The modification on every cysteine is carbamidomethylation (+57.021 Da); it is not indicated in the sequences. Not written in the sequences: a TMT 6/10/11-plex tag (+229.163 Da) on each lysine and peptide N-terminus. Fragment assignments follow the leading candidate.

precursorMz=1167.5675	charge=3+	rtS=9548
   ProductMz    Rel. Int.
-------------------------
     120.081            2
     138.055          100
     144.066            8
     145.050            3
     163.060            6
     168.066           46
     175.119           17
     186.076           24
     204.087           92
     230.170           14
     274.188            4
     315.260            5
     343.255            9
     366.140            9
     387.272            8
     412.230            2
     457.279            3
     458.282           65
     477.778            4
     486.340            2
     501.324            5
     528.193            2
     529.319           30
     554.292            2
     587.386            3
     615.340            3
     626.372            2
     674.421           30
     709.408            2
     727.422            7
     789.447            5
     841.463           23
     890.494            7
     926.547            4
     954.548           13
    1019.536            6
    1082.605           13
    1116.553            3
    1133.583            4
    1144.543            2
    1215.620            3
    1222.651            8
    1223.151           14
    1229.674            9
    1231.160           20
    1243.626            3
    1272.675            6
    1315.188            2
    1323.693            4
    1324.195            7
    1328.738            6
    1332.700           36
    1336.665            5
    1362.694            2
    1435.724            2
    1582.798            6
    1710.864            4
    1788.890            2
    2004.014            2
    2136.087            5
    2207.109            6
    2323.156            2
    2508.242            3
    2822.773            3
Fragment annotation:
175.119  y1
274.188  y2
387.272  y3
486.340  y4
587.386  y5
674.421  y6
789.447  y7
890.494  y8
1019.536  y9
1133.583  y10
343.255  b1
458.282  b2
529.319  b3
626.372  b4
727.422  b5
841.463  b6
954.548  b7
1082.605  b8
1229.674  b9
1328.738  b10
1116.553  y10-NH3
1215.620  y11-NH3
1362.694  y12-NH3
709.408  b5-H2O
315.260  a1
501.324  a3
926.547  a7
138.055  ox HexNAc fragment
144.066  ox HexNAc fragment
168.066  ox HexNAc-2H2O
186.076  ox HexNAc-H2O
204.087  ox HexNAc
366.140  ox HexHexNAc
528.193  ox Hex2HexNAc
1231.160  Y0++
1332.700  Y1++
554.292  int PTNLQ
120.081  Imm-F
230.170  intact tag
Rank 1: LDAPTNLQFVNETDSTVLVR plus an N-glycan near 1038 Da; its composition is open, taking the precursor as the M+1 isotope peak
Conf.: 90%
Neutral mass: 3499.681 Da

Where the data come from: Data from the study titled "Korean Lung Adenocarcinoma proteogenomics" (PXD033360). The sample was sourced from Homo sapiens. Conditions of this sample: material: lung tissue; clinical group: never-smoker lung adenocarcinoma without EGFR or ALK alteration; extract: tryptic peptides, high-pH reversed-phase fraction, global proteome; fraction: 8. Protease used: trypsin. The mass spectrometer used was Q Exactive, with HCD as the fragmentation method.